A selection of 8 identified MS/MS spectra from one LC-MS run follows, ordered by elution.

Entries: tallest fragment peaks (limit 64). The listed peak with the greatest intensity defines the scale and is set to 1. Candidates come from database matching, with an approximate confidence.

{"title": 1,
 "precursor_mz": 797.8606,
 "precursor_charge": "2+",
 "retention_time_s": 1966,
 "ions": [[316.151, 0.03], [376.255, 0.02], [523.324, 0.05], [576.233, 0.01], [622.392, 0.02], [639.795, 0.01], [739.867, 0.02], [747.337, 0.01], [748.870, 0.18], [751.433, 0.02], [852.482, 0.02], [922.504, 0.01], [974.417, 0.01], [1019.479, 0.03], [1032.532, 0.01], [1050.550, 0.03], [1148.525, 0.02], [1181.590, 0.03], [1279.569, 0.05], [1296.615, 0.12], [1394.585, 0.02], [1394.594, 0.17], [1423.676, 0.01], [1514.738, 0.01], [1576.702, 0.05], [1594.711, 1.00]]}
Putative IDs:
  LSDMQYITFNFTD [0.90]
Mods: none | Chemical formula: C72H103N15O24S | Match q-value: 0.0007 | Measured neutral mass: 1593.707 Da
Matched peaks: 316.151 [b_3], 1148.525 [y_9], 1279.569 [y_10], 1394.594 [y_11], 1594.711 [p]

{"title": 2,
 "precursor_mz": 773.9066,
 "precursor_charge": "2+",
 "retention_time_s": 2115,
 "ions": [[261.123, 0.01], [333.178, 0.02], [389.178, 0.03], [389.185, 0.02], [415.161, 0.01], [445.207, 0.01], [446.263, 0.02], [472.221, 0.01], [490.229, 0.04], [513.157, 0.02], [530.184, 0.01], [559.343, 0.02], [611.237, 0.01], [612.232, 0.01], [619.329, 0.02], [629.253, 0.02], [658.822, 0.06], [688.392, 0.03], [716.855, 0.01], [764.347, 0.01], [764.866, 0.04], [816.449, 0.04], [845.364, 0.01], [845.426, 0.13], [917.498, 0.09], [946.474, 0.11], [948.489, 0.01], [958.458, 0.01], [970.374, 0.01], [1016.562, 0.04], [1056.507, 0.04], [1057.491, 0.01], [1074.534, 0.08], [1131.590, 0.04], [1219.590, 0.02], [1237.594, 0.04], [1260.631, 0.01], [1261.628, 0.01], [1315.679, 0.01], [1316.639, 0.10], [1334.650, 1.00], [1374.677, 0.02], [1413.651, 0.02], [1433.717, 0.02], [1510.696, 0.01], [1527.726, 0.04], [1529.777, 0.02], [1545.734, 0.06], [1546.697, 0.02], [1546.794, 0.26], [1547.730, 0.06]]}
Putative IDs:
  LVPYQTPEEITEK [0.99]
Mods: none | Chemical formula: C70H111N15O24 | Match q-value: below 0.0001 | Measured neutral mass: 1545.799 Da
Matched peaks: 261.123 [internal PY], 389.185 [internal PYQ], 490.229 [internal PYQT], 619.329 [y_5], 658.822 [y_11-H2O++], 845.426 [y_7], 946.474 [y_8], 1074.534 [y_9], 1219.590 [y_10-H2O], 1237.594 [y_10], 1316.639 [y_11-H2O], 1334.650 [y_11], 1433.717 [y_12], 1546.794 [p]
Apparently also in the isolation window: NGNEDVTQEIIDAK/2 at m/z 773.38, with 333.178 [y_3], 415.161 [b_4], 446.263 [y_4], 530.184 [b_5], 559.343 [y_5], 629.253 [b_6], 688.392 [y_6], 816.449 [y_7], 917.498 [y_8], 1016.562 [y_9], 1131.590 [y_10], 1260.631 [y_11], 1374.677 [y_12]

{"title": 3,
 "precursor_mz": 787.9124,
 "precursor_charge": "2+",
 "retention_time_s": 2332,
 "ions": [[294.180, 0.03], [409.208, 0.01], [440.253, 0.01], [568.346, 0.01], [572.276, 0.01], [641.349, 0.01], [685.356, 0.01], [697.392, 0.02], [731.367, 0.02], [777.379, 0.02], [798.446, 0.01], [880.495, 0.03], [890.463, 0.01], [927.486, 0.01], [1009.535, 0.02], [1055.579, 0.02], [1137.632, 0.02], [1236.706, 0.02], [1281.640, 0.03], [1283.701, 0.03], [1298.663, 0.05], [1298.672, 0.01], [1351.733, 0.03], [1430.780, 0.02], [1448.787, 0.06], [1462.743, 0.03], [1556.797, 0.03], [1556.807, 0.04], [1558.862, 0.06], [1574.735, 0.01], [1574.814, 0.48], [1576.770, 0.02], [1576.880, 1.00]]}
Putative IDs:
  IYNEKEIIYDFK [0.90]
Mods: none | Chemical formula: C75H111N15O22 | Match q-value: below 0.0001 | Measured neutral mass: 1573.810 Da
Matched peaks: 294.180 [y_2], 409.208 [y_3], 572.276 [y_4], 685.356 [y_5], 731.367 [y_11++], 777.379 [b_6], 798.446 [y_6], 890.463 [b_7], 927.486 [y_7], 1055.579 [y_8], 1281.640 [b_10], 1298.663 [y_10], 1574.814 [p]

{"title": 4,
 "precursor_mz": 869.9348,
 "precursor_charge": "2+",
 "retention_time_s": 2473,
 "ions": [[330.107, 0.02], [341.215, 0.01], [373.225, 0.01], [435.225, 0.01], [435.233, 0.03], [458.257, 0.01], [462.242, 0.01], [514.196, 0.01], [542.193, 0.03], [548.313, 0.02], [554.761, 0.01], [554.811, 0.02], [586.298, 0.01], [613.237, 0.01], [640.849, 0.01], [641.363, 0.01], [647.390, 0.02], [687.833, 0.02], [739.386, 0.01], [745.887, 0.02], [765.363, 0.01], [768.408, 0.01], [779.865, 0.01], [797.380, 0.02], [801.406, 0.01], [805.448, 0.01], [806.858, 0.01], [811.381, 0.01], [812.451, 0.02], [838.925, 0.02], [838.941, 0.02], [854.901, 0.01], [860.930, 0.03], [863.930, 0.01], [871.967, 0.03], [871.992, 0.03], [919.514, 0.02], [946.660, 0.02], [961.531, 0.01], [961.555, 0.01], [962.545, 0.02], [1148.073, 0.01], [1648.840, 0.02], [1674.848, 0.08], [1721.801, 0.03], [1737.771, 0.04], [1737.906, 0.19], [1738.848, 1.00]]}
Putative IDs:
  (pyro)-QAM(ox)ETAFGKEVLPYR [0.90]
Mods: cyclisation to pyroglutamate on the N-terminus and oxidation on M3 | Chemical formula: C78H119N19O24S | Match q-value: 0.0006 | Measured neutral mass: 1737.855 Da
Matched peaks: 330.107 [b_3], 435.233 [y_3], 542.193 [b_5-H2O], 548.313 [y_4], 554.811 [y_9++], 613.237 [b_6-H2O], 640.849 [y_11++], 647.390 [y_5], 860.930 [p-H2O++], 961.555 [y_8], 1738.848 [p]

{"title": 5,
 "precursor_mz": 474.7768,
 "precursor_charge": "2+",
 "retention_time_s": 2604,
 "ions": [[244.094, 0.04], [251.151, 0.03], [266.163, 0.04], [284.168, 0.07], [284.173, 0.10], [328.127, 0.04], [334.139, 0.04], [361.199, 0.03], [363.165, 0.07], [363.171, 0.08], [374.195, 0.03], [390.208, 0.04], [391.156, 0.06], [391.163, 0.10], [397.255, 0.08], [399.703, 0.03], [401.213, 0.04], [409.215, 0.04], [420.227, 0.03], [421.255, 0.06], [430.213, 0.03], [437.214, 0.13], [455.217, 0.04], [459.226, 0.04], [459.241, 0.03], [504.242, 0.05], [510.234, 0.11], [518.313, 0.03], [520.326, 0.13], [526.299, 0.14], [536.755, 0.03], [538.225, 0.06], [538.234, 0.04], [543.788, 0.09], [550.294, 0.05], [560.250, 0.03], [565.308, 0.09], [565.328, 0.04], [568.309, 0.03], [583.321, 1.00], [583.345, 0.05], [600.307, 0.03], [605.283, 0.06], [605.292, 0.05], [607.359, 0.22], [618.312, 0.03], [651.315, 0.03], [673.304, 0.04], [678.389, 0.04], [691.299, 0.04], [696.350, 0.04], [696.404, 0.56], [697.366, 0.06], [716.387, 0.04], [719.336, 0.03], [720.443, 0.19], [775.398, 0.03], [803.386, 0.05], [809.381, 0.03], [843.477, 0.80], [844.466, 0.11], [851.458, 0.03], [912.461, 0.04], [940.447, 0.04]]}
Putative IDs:
  EVLSVVFR [0.90]
Mods: none | Chemical formula: C44H73N11O12 | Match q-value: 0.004 | Measured neutral mass: 947.539 Da
Matched peaks: 421.255 [y_3], 520.326 [y_4], 607.359 [y_5], 720.443 [y_6]
Apparently also in the isolation window: SVFGGEFLGEIHK/3 at m/z 473.91, with 284.173 [y_2], 397.255 [y_3], 526.299 [y_4], 583.321 [y_5], 696.404 [y_6], 843.477 [y_7]

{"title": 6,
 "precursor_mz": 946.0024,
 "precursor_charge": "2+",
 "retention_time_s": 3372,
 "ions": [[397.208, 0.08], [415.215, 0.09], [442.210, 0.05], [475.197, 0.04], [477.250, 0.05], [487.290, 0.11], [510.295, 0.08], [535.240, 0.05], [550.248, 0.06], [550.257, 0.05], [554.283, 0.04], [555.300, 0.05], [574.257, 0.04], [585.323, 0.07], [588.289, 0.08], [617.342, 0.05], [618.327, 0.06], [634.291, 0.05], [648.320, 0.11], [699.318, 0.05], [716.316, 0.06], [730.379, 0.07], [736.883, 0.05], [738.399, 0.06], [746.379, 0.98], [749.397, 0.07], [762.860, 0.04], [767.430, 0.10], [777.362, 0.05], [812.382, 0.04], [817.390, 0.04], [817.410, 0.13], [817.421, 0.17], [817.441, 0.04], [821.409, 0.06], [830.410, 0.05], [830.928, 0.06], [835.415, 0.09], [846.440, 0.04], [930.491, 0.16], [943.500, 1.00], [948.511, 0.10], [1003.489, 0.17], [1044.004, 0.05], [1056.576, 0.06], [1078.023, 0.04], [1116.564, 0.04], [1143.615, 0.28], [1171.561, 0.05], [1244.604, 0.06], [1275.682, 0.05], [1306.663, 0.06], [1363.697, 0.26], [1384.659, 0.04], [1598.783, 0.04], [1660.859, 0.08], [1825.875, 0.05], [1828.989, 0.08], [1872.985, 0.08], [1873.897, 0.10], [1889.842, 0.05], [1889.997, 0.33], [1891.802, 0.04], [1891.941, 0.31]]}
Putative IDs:
  LVDSIGYSLPVPVNDFR [0.90]
Mods: none | Chemical formula: C87H135N21O26 | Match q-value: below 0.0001 | Measured neutral mass: 1889.990 Da
Matched peaks: 397.208 [b_4-H2O], 415.215 [b_4], 510.295 [b_5-H2O], 585.323 [b_6], 730.379 [b_7-H2O], 817.410 [b_8-H2O], 830.928 [y_15-H2O++], 835.415 [b_8], 846.440 [y_7], 930.491 [b_9-H2O], 943.500 [y_8], 948.511 [b_9], 1056.576 [y_9], 1143.615 [y_10], 1306.663 [y_11], 1363.697 [y_12], 1660.859 [y_15-H2O]

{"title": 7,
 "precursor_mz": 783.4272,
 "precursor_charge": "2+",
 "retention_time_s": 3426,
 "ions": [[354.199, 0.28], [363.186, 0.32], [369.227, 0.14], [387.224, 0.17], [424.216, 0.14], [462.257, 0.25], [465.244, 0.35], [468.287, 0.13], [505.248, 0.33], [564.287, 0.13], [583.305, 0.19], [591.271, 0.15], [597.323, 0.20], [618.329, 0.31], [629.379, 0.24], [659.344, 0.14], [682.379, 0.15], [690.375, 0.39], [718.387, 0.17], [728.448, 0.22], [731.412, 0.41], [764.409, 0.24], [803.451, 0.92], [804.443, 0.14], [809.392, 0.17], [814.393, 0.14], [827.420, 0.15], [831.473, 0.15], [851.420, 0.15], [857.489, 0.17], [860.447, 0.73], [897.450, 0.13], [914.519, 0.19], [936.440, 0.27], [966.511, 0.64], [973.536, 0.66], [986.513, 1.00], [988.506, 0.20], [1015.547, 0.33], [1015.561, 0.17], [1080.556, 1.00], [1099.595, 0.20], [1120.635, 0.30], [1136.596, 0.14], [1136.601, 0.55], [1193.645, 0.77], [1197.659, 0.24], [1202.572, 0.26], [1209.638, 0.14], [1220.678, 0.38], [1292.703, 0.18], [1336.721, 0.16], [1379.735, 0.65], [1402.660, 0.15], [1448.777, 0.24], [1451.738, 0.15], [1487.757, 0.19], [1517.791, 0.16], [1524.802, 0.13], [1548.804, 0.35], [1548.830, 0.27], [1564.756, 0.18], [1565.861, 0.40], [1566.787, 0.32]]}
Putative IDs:
  VSSVLNYLEVVTDK [0.99]
Mods: none | Chemical formula: C70H116N16O24 | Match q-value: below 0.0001 | Measured neutral mass: 1564.840 Da
Matched peaks: 363.186 [y_3], 387.224 [internal SSVL], 462.257 [y_4], 468.287 [b_5-H2O], 583.305 [b_6-NH3], 597.323 [y_10++], 690.375 [y_6], 803.451 [y_7], 966.511 [y_8], 988.506 [b_9-NH3], 1080.556 [y_9], 1193.645 [y_10], 1292.703 [y_11], 1379.735 [y_12], 1448.777 [y_13-H2O]
Apparently also in the isolation window: IDAQYLELIGDWK/2 at m/z 782.41, with 731.412 [y_6], 860.447 [y_7], 973.536 [y_8], 1136.596 [y_9]

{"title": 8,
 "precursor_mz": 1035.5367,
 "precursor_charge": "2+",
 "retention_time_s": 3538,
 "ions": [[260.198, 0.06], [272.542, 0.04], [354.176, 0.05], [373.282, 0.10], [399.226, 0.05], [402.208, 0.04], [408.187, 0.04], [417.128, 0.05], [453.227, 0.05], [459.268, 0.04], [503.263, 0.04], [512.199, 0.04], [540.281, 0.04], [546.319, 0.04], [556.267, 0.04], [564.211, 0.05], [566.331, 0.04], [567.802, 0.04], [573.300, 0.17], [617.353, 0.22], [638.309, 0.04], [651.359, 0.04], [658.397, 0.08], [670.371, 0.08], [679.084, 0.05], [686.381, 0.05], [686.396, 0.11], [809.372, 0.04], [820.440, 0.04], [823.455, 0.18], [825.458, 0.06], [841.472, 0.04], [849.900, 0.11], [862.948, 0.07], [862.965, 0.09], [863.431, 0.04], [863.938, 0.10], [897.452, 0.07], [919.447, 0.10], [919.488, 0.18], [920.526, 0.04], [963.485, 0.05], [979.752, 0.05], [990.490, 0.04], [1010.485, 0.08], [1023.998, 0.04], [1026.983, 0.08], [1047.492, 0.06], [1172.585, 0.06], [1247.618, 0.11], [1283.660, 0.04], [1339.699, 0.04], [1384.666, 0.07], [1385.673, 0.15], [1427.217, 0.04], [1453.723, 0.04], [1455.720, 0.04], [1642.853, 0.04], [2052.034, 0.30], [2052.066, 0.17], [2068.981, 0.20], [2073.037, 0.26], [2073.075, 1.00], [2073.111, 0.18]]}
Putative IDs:
  TMLLNIHSLEWDEDLLK [0.99]
Mods: none | Chemical formula: C93H148N22O29S | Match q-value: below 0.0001 | Measured neutral mass: 2069.059 Da
Matched peaks: 260.198 [y_2], 373.282 [y_3], 459.268 [b_4], 567.802 [b_10-H2O++], 573.300 [b_5], 617.353 [y_5], 658.397 [a_6], 686.396 [b_6], 823.455 [b_7], 862.948 [y_14++], 919.488 [y_15++], 1047.492 [y_8], 1247.618 [y_10], 1384.666 [y_11], 1453.723 [b_12]

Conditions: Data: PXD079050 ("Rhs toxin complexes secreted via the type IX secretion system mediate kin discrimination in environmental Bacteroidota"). The sample is from Chryseobacterium nematophagum. Conditions of this sample: material: culture supernatant (secreted proteins); time: overnight culture; extract: TCA precipitation. Peptides were produced with trypsin as the protease. Instrument: timsTOF HT.